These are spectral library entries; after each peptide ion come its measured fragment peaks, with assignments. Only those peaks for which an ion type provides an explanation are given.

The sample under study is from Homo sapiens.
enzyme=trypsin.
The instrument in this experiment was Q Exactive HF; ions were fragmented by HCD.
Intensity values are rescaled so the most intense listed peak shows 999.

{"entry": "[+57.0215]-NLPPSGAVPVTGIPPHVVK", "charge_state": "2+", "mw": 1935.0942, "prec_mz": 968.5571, "mz_values": [826.9803, 826.4792, 676.4135, 509.2719, 1143.6877, 257.1605, 410.2032, 1651.9561, 285.1554, 1554.9000, 431.2403, 172.0716, 530.3082, 382.2084, 144.0766, 282.1446, 412.2172, 313.1501, 947.5685, 579.3610, 1242.7551, 339.1659, 1457.8451, 846.5245, 817.4784, 778.4544, 345.2488, 332.1705, 1370.8169, 195.1127, 237.1345, 246.1808, 235.1183, 468.2831, 1046.6283, 777.9514], "intensity_values": [999, 903, 727, 542, 516, 380, 217, 204, 147, 102, 96, 85, 84, 81, 69, 60, 53, 52, 50, 48, 45, 41, 39, 34, 33, 33, 31, 31, 30, 29, 27, 24, 23, 23, 18, 18], "label": ["y17^2 13C", "y17^2", "y6", "int(PPSGAV)", "y11", "a2", "int(PPSGA)", "y17", "b2", "y16", "int(PPHV)", "b1", "int(PPHVV)", "b3", "a1", "int(PPS)", "int(PSGAV)", "int(PSGA)", "y9", "y5", "y12", "int(PPSG)", "y15", "y8", "y17-H2O^2", "y16^2 13C", "y3", "int(PPH)", "y14", "int(PP)", "int(HV)", "y2", "int(PH)", "int(PVTGI)", "y10", "y16^2"]}
Certainty: 0.85

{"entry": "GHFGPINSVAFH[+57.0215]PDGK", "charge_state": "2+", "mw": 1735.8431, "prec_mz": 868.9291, "mz_values": [195.0876, 342.1557, 1395.7015, 129.1023, 1128.5406, 1338.6949, 167.0928, 1542.7749, 828.4022, 399.1773, 324.1451, 1014.5033, 757.3590, 610.2932, 859.9287, 810.3853, 1321.6490, 980.4919, 1378.6891, 416.2145, 609.3157, 996.5007, 1127.5560], "intensity_values": [999, 448, 403, 354, 252, 241, 238, 227, 184, 132, 127, 126, 117, 114, 112, 105, 104, 96, 55, 52, 51, 50, 45], "label": ["b2", "b3", "y13", "y1-H2O", "y10", "y12", "a2", "y14", "y7", "b4", "b3-H2O", "y9", "y6", "y5", "precursor-H2O^2", "b8", "b12", "b10", "y13-NH3", "y4", "b6", "y9-H2O", "b11"]}
Certainty: 0.90